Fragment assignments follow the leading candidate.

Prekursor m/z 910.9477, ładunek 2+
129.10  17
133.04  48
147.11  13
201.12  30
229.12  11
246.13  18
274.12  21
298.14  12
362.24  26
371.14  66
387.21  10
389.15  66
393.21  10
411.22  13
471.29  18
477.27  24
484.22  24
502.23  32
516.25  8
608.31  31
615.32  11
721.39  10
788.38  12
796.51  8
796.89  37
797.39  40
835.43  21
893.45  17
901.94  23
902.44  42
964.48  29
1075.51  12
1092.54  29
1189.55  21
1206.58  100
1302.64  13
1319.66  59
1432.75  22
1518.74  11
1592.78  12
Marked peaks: {"y1 +K": 147.11, "y3 +SK": 362.24, "y4 +D": 477.27, "y5 +M": 608.31, "y6 +I": 721.39, "y7 +N": 835.43, "y8 +E": 964.48, "y9 +Q": 1092.54, "y10 +N": 1206.58, "y11 +L": 1319.66, "y12 +L": 1432.75, "y13 +C[Carbamidomethyl]": 1592.78, "y13^2": 796.89, "b2 +EV": 229.12, "b3 +C[Carbamidomethyl]": 389.15, "b4 +L": 502.23, "b5 +L": 615.32, "y1-H2O": 129.10, "y9-NH3": 1075.51, "y10-NH3": 1189.55, "y11-NH3": 1302.64, "y13-NH3^2": 788.38, "b3-H2O": 371.14, "b4-H2O": 484.22, "a2": 201.12, "prec-H2O^2": 901.94, "prec-NH3^2": 902.44, "internal C[Carbamidomethyl]L-CO": 246.13, "internal C[Carbamidomethyl]L": 274.12, "internal C[Carbamidomethyl]LL": 387.21, "immonium C(cam)": 133.04, "y13^2 isotope": 797.39}
Candidates, best first:
- EVC[Carbamidomethyl]LLNQENIMDSKK | secure
PTMs: carbamidomethylation on C3 | Calculated mass: 1819.8808 Da | Precursor error: +0.0 ppm | Matched intensity: 91% | Neutral mass: 1819.881 Da

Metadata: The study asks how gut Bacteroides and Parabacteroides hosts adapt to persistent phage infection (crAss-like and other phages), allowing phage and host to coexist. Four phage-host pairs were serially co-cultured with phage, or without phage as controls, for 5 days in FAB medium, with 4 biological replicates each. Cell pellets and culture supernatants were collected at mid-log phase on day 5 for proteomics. Enzyme used for proteolysis: trypsin. Peptides were fragmented with HCD and the spectra were recorded on Orbitrap Exploris 480.